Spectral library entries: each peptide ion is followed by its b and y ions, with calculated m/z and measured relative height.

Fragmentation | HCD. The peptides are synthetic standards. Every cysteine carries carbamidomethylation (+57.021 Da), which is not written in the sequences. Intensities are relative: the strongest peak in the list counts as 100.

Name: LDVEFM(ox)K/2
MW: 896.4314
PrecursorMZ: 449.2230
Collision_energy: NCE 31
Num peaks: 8
147.113 40 y1
229.118 100 b2
294.148 40 y2
328.187 4 b3
441.217 66 y3
570.259 53 y4
669.328 92 y5
784.355 97 y6

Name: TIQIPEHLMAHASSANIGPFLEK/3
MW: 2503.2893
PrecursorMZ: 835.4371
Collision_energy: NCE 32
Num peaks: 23
147.113 25 y1
215.139 41 b2
276.155 18 y2
343.198 93 b3
389.239 13 y3
456.282 6 b4
633.361 7 y5
690.382 42 y6
803.466 6 y7
851.422 17 b16++
911.967 18 y17++
917.509 7 y8
976.488 6 y18++
988.546 8 y9
1025.015 100 y19++
1075.578 15 y10
1081.557 16 y20++
1134.598 6 b10
1145.586 7 y21++
1162.610 23 y11
1233.647 23 y12
1370.706 16 y13
1441.743 7 y14

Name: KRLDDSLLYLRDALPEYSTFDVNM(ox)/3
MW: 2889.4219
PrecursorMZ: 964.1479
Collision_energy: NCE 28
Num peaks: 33
166.053 18 y1
280.096 53 y2
285.203 1 b2
379.165 7 y3
398.287 1 b3
471.274 1 b8++
494.192 5 y4
513.314 4 b4
552.806 1 b9++
609.348 1 b10++
628.341 8 b5
641.260 3 y5
687.399 3 b11++
715.373 1 b6
742.308 2 y6
744.912 6 b12++
780.431 10 b13++
828.457 2 b7
829.340 2 y7
836.973 100 b14++
885.499 3 b15++
941.541 1 b8
950.020 22 b16++
992.403 1 y8
1031.552 19 b17++
1075.068 8 b18++
1104.605 1 b9
1125.592 5 b19++
1199.126 11 b20++
1218.498 6 y10
1256.640 37 b21++
1306.174 18 b22++
1363.195 6 b23++

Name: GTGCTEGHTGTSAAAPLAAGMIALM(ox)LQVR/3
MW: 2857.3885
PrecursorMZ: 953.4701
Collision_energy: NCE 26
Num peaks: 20
175.119 24 y1
402.246 15 y3
515.330 19 y4
644.765 16 b14++
662.365 51 y5
728.810 17 b16++
750.425 72 y14++
775.449 29 y6
785.352 18 b17++
820.870 30 b18++
846.487 89 y7
856.389 31 b19++
884.900 59 b20++
950.420 21 b21++
959.571 51 y8
1090.611 20 y9
1147.633 88 y10
1218.670 60 y11
1289.707 23 y12
1359.559 100 b15

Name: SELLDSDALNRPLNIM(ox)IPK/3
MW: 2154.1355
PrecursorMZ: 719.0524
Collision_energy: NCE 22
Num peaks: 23
147.113 2 y1
217.082 59 b2
244.166 4 y2
330.166 60 b3
443.250 18 b4
471.278 1 y8++
549.329 4 y9++
558.277 7 b5
606.350 8 y10++
607.804 3 b11++
645.309 3 b6
662.892 7 y11++
698.411 11 y12++
731.412 1 y6
755.924 13 y13++
760.336 1 b7
799.440 31 y14++
831.373 2 b8
856.954 100 y15++
913.496 73 y16++
941.549 4 y8
944.457 1 b9
970.038 54 y17++

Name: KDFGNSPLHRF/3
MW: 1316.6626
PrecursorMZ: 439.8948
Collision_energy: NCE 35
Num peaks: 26
166.086 7 y1
224.613 1 b4++
230.127 14 y3++
244.129 7 b2
281.635 1 b5++
286.669 2 y4++
322.187 28 y2
325.151 3 b6++
335.195 39 y5++
378.711 13 y6++
391.198 6 b3
435.733 3 y7++
448.219 10 b4
459.246 100 y3
464.243 15 y8++
498.749 1 b9++
537.778 11 y9++
562.262 12 b5
572.330 52 y4
595.291 10 y10++
649.294 18 b6
669.383 77 y5
746.347 1 b7
756.415 15 y6
870.458 4 y7
927.480 14 y8

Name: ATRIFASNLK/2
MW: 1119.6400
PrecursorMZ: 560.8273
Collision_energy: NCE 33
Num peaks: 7
147.113 100 y1
260.197 27 y2
589.346 12 b5
660.383 14 b6
747.415 28 b7
861.458 97 b8
974.542 23 b9

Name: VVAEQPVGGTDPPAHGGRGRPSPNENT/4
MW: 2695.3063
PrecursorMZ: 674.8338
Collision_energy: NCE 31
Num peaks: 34
120.066 1 y1
199.144 16 b2
234.108 1 y2
270.181 6 b3
399.224 4 b4
516.254 2 y15+++
548.605 28 y16+++
574.247 1 y5
586.947 1 y17+++
621.303 1 y12++
624.335 2 b6
639.637 1 y19+++
658.644 2 y20+++
689.832 1 y13++
691.667 1 y21+++
723.404 1 b7
724.018 21 y22+++
725.351 3 y14++
756.876 1 b16++
758.332 1 y7
766.704 1 y23+++
773.877 11 y15++
780.425 1 b8
822.404 100 y16++
833.397 1 y25+++
837.446 1 b9
879.917 4 y17++
930.441 2 y18++
958.952 4 y19++
971.454 1 y9
987.462 26 y20++
1036.996 5 y21++
1053.521 1 b11
1085.523 9 y22++

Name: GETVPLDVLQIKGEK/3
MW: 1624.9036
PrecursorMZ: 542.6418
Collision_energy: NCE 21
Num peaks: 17
147.113 1 y1
187.071 11 b2
288.119 9 b3
333.177 1 y3
387.187 5 b4
457.787 1 y8++
515.301 1 y9++
571.843 1 y10++
574.356 1 y5
620.369 100 y11++
669.903 11 y12++
702.414 1 y6
720.427 38 y13++
815.499 1 y7
914.567 1 y8
1029.594 1 y9
1239.731 1 y11